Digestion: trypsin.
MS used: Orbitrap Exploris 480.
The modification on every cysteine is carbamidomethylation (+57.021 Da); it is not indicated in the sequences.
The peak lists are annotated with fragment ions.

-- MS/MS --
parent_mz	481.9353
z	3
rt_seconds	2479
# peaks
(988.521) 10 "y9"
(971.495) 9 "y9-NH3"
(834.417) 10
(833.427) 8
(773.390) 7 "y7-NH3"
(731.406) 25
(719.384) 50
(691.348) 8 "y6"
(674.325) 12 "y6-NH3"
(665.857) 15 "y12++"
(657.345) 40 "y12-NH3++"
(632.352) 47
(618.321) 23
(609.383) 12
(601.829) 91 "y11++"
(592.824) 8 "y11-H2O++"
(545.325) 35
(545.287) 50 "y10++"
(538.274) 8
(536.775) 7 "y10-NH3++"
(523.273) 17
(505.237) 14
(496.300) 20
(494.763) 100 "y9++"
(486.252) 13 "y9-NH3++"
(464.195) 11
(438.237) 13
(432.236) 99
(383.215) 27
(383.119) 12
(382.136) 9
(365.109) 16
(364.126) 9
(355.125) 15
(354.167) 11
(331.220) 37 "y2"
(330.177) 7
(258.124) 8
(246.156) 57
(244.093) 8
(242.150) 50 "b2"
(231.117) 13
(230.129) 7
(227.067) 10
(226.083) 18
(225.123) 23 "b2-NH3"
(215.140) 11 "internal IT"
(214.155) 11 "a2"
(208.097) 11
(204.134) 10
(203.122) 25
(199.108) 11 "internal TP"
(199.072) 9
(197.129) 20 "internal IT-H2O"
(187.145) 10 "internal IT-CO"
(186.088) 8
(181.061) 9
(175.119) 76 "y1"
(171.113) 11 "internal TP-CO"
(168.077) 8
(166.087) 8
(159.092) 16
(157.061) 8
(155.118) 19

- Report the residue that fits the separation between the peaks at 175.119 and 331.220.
  The difference is 156.101, which corresponds to arginine (R), residue mass 156.101.

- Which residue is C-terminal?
  Arginine (R).

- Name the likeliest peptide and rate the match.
  LQITPTVSTGDRR, very strong
Looks chimeric with: ENSSLWAR/2 at m/z 481.74, with b2 (244.093) | y2 (246.156) | y3 (432.236) | y5 (632.352) | y6 (719.384) | y7 (833.427)